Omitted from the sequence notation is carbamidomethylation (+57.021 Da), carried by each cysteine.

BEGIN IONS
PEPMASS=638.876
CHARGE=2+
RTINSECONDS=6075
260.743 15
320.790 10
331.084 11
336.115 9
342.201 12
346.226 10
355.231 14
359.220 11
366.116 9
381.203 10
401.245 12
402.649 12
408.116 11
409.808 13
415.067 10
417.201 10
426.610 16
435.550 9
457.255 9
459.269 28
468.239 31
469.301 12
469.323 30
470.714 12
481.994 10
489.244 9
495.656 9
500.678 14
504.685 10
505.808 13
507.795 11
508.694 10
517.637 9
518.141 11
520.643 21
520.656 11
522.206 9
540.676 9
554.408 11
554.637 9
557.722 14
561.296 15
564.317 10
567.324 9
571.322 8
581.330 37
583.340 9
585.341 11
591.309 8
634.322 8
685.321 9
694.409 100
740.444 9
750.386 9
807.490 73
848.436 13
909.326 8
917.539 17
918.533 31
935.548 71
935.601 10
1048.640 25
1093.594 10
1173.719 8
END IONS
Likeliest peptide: DLLQIILSFSK, probability 0.99
Formula: C60H101N13O17 | Monoisotopic mass: 1275.7438 Da | Explained intensity: 44% | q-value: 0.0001 | From protein: Leucine-rich PPR motif-containing protein, mitochondrial (LRPPRC, A0AAA9SR44) | Species: Bos taurus | Order not fixed by the main ion series: D1-L2, S8-K11
Ions assigned: b3 342.20, LLQ internal 355.23, y8-18(2+) 459.27, y4 468.24, y5 581.33, b5 583.34, y6 694.41, y7 807.49, y8-18 917.54, y8-17 918.53, y8 935.55, y9 1048.64

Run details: Source species: Bos taurus. Sample conditions: strain: Holstein (donor dams); material: pooled embryos; setting: developed in vivo; time: blastocyst. Cleaved with trypsin. What were the spectra measured on? timsTOF Pro.